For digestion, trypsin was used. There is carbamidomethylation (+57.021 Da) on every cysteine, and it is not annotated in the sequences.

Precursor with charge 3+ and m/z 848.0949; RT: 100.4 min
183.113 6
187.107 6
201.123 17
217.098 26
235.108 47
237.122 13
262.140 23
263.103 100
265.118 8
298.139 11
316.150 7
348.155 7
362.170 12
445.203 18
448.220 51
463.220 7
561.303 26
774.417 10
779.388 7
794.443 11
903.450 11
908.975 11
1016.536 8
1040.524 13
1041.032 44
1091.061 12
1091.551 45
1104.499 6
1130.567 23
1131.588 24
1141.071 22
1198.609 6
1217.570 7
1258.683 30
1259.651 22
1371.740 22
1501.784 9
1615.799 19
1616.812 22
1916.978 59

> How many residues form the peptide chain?
Length: 21 residues.

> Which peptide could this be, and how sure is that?
FDVTYTTVDEIKNLENVLWDK
Assignment confidence: 99%
Other candidates: none

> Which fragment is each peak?
int(VT-18) = 183.113, int(VT) = 201.123, a2 = 235.108, int(TY-28) = 237.122, y2 = 262.140, b2 = 263.103, int(TY) = 265.118, int(DVT-18) = 298.139, int(DVT) = 316.150, b3 = 362.170, b4-18 = 445.203, y3 = 448.220, b4 = 463.220, y4 = 561.303, y6 = 774.417, y7 = 903.450, y8 = 1016.536, y17^2+ = 1040.524, y18^2+ = 1091.061, y9 = 1130.567, y19-18^2+ = 1131.588, b19^2+ = 1141.071, b20^2+ = 1198.609, y10 = 1258.683, y11 = 1371.740, y16 = 1916.978